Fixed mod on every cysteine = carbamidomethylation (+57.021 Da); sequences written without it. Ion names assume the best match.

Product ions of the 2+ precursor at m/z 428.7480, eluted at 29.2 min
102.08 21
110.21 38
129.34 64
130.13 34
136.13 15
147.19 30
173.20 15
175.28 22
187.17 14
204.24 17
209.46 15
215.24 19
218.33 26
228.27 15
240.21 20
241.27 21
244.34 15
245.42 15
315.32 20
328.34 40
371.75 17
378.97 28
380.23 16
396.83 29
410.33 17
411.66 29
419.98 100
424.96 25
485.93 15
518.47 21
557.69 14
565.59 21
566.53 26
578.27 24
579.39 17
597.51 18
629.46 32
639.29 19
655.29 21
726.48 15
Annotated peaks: parent-18^2 (419.98); y1-18 (129.34); y1 (147.19); y2 (218.33); b7 (639.29); b4 (410.33)
Leading candidate: KPSPAGTAK
Probability correct: 65%
Also possible: other (35%)
Observed mass: 855.481 Da

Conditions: The study covers Homo sapiens and Mus musculus. Enzyme: trypsin. Acquisition: HCD on Orbitrap Fusion Lumos. Expect fragment mass errors of up to 0.5 m/z.